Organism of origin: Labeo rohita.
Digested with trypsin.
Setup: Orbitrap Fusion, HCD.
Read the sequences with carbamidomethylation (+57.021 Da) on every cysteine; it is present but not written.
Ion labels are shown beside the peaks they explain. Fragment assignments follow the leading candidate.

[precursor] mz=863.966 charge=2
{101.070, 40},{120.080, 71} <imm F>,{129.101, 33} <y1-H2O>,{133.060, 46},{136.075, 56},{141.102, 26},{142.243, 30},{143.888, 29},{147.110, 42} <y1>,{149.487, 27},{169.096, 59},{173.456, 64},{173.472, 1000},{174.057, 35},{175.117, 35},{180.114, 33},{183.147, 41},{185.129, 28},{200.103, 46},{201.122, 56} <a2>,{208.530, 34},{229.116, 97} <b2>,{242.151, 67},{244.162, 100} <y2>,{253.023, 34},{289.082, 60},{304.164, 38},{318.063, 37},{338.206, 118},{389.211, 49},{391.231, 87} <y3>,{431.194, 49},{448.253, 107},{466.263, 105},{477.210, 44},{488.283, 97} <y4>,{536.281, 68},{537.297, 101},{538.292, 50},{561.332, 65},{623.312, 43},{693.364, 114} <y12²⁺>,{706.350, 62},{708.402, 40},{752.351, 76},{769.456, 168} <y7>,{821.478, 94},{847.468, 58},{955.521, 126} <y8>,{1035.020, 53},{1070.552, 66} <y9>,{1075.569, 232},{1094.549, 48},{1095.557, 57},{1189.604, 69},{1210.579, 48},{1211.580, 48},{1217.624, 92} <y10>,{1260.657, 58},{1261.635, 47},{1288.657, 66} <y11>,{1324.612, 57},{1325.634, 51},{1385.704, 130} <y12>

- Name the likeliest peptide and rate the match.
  {"LDIPAFDWPIAPFPK": 0.99}

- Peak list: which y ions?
  y1, y2, y3, y4, y7, y8, y9, y10, y11 and y12.

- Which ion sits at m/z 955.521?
  The signal at m/z 955.521 is annotated y8: the last 8 residues (WPIAPFPK), charge 1+.

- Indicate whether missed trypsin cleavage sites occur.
  No site was missed.